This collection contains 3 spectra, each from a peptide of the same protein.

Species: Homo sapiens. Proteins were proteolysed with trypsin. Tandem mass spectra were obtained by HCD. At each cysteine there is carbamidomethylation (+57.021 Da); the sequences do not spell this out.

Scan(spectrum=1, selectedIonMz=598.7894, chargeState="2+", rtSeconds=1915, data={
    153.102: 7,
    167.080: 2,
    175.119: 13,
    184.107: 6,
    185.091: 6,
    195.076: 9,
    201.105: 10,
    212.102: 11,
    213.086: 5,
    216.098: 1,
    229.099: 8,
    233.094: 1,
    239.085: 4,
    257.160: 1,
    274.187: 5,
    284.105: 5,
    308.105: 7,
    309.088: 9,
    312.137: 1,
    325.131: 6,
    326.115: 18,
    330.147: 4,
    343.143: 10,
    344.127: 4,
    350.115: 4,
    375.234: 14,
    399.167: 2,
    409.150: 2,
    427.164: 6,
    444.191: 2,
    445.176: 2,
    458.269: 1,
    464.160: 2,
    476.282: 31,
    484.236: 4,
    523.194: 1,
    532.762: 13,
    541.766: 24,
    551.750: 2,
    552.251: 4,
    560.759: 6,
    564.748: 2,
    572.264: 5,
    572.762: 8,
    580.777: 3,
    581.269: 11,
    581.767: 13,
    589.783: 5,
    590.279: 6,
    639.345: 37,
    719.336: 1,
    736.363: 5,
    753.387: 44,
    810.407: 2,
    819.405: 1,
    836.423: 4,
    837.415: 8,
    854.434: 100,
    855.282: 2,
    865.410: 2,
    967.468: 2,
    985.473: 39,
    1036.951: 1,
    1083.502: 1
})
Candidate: NPMTNYTTVR [confident]
Assignments:
| m/z | ion |
|---|---|
| 175.119 | y(1) +R |
| 274.187 | y(2) +V |
| 375.234 | y(3) +T |
| 476.282 | y(4) +T |
| 639.345 | y(5) +Y |
| 753.387 | y(6) +N |
| 854.434 | y(7) +T |
| 985.473 | y(8) +M |
| 541.766 | y(9)(2+) +P |
| 212.102 | b(2) +NP |
| 343.143 | b(3) +M |
| 444.191 | b(4) +T |
| 257.160 | y(2)-NH3 |
| 458.269 | y(4)-H2O |
| 736.363 | y(6)-NH3 |
| 836.423 | y(7)-H2O |
| 837.415 | y(7)-NH3 |
| 967.468 | y(8)-H2O |
| 484.236 | y(8)-H2O(2+) |
| 532.762 | y(9)-H2O(2+) |
| 195.076 | b(2)-NH3 |
| 325.131 | b(3)-H2O |
| 326.115 | b(3)-NH3 |
| 427.164 | b(4)-NH3 |
| 184.107 | a(2) |
| 589.783 | p-H2O(2+) |
| 590.279 | p-NH3(2+) |
| 201.105 | int. PM-CO |
| 216.098 | int. TN |
| 229.099 | int. PM |
| 233.094 | int. MT |
| 312.137 | int. PMT-H2O |
| 330.147 | int. PMT |

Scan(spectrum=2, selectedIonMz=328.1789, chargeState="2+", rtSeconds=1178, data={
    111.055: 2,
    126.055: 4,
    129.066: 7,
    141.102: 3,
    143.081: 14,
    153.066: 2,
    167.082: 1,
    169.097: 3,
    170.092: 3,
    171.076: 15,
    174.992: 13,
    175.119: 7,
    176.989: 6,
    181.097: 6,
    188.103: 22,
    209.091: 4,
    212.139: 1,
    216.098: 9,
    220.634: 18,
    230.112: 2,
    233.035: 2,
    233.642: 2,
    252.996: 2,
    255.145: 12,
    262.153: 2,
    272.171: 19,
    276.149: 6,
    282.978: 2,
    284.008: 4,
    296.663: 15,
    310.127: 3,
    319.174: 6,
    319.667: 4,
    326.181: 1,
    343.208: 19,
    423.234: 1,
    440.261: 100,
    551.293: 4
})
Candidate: NTPAPR [probable]
Assignments:
| m/z | ion |
|---|---|
| 175.119 | y(1) +R |
| 272.171 | y(2) +P |
| 343.208 | y(3) +A |
| 440.261 | y(4) +P |
| 220.634 | y(4)(2+) |
| 216.098 | b(2) +NT |
| 255.145 | y(2)-NH3 |
| 326.181 | y(3)-NH3 |
| 423.234 | y(4)-NH3 |
| 262.153 | y(5)-H2O(2+) |
| 188.103 | a(2) |
| 319.174 | p-H2O(2+) |
| 319.667 | p-NH3(2+) |
| 141.102 | int. PA-CO |
| 169.097 | int. PA |

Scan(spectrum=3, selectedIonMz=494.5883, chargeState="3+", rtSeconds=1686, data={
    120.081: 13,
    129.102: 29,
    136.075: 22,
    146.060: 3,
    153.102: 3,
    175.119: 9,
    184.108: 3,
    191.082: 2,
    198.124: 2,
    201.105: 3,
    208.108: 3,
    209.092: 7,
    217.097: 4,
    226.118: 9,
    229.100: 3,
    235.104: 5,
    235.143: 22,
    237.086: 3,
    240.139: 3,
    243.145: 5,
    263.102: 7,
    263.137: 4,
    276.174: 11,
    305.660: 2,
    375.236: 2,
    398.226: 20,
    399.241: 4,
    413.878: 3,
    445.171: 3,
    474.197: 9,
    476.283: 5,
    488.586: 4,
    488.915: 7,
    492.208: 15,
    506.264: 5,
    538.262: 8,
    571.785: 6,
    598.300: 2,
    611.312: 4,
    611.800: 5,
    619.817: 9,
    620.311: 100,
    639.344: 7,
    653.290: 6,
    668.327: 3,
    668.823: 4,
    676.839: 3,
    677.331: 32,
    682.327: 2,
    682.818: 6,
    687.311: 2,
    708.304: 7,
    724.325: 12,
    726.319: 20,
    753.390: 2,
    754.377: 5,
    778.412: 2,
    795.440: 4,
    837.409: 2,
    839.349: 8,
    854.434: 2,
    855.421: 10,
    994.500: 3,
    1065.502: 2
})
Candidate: KNPMTN[Deamidated]YTTVRR [confident]
Assignments:
| m/z | ion |
|---|---|
| 175.119 | y(1) +R |
| 795.440 | y(6) |
| 398.226 | y(6)(2+) |
| 506.264 | y(8)(2+) +TN[Deamidated] |
| 571.785 | y(9)(2+) +M |
| 620.311 | y(10)(2+) +P |
| 413.878 | y(10)(3+) |
| 677.331 | y(11)(2+) +N |
| 243.145 | b(2) +KN |
| 687.311 | b(6) |
| 778.412 | y(6)-NH3 |
| 994.500 | y(8)-NH3 |
| 611.800 | y(10)-NH3(2+) |
| 668.327 | y(11)-H2O(2+) |
| 668.823 | y(11)-NH3(2+) |
| 226.118 | b(2)-NH3 |
| 488.586 | p-H2O(3+) |
| 488.915 | p-NH3(3+) |
| 201.105 | int. PM-CO |
| 229.100 | int. PM |
| 445.171 | int. PMTN[Deamidated] |
| 136.075 | imm(Y) |

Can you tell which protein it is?
Sulfotransferase 1A2 (SULT1A2, P50226).

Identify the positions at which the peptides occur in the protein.
NTPAPR (98-103), KNPMTNYTTVRR (234-245), NPMTNYTTVR (235-244).

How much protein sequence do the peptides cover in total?
Out of 295 residues, 18; that is 6%.